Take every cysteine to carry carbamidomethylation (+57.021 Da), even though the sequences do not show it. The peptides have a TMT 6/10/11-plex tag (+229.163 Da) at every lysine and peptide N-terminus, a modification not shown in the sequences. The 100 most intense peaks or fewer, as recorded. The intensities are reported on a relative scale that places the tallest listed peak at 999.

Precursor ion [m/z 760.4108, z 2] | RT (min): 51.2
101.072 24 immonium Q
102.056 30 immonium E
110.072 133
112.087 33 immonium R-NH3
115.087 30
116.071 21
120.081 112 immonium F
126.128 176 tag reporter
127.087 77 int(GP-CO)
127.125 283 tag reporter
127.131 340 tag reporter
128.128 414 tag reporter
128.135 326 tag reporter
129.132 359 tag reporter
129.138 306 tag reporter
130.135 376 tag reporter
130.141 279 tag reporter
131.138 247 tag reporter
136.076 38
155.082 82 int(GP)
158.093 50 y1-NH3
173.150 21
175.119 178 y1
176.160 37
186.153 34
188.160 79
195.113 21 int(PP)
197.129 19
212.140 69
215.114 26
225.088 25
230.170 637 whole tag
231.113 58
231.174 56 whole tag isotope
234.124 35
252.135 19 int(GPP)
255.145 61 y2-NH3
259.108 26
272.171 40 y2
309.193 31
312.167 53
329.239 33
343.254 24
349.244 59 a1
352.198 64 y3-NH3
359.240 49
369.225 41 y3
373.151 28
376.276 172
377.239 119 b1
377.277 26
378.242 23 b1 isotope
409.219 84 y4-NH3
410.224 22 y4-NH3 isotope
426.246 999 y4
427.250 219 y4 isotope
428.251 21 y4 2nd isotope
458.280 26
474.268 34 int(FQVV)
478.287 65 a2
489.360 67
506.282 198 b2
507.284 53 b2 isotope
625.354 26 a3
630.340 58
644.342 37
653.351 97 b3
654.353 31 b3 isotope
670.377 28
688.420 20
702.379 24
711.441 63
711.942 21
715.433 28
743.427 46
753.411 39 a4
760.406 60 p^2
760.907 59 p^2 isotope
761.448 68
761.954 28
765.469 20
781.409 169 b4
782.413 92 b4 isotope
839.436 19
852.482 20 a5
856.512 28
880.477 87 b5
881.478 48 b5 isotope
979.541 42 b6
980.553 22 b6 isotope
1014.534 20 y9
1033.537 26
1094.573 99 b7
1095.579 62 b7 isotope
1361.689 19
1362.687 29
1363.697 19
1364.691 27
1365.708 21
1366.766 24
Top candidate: FEFQVVDGPPR (0.99)
Formula: C68[13C]4H107N16[15N]O19 | Matched intensity: 81% | Bonds covered: 10 of 10 | Observed mass: 1518.807 Da | Specificity: one end was not made by the enzyme | Order not shown by the fragments: none

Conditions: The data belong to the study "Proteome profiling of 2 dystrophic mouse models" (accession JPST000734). The sample was obtained from Mus musculus. Conditions of this sample: strain: C57BL/6 background; material: tibialis anterior muscle; health: mixed: healthy and Duchenne muscular dystrophy models; time: 16 weeks of age; multiplexed genotypes: wild type, mdx, mdx52 (3 mice each); fraction: IEF fraction 35. The peptides come from proteins digested with trypsin. The peptide ions were fragmented by HCD; the mass spectrometer was Q Exactive.